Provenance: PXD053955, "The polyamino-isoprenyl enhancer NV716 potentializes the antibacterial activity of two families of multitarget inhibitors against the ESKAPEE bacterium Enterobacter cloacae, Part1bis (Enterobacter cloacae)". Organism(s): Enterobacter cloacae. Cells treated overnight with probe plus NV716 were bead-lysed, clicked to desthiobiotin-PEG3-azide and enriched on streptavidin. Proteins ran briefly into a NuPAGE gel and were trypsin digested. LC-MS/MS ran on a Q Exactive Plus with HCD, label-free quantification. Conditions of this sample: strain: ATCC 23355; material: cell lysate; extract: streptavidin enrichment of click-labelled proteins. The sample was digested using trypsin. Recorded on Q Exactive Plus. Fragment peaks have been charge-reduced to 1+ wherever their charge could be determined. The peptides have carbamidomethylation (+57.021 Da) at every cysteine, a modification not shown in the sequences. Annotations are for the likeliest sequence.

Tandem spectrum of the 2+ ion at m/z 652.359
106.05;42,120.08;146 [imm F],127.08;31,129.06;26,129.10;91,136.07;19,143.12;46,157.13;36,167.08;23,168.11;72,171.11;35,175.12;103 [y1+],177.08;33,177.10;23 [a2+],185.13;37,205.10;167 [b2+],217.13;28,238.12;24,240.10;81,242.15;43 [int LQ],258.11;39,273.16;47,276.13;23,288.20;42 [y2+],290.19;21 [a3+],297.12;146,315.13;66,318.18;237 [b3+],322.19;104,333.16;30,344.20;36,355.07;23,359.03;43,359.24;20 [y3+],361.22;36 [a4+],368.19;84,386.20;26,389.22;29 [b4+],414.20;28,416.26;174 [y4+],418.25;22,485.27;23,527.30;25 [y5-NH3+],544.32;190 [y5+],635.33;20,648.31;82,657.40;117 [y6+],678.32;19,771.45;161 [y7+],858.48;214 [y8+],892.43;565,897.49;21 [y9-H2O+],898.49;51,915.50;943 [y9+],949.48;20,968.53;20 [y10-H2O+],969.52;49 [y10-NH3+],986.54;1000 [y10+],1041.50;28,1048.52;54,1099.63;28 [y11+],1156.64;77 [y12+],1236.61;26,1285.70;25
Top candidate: FGIAGSNLQGALR
P(correct): 0.99
Monoisotopic mass: 1302.7044 Da; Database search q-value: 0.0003; Protein: tRNA pseudouridine synthase D (truD, A0A7H8UEI2); Position in protein: 165-177; Taxon: Enterobacter cloacae; Precursor neutral mass: 1302.703 Da; Order taken from the database: none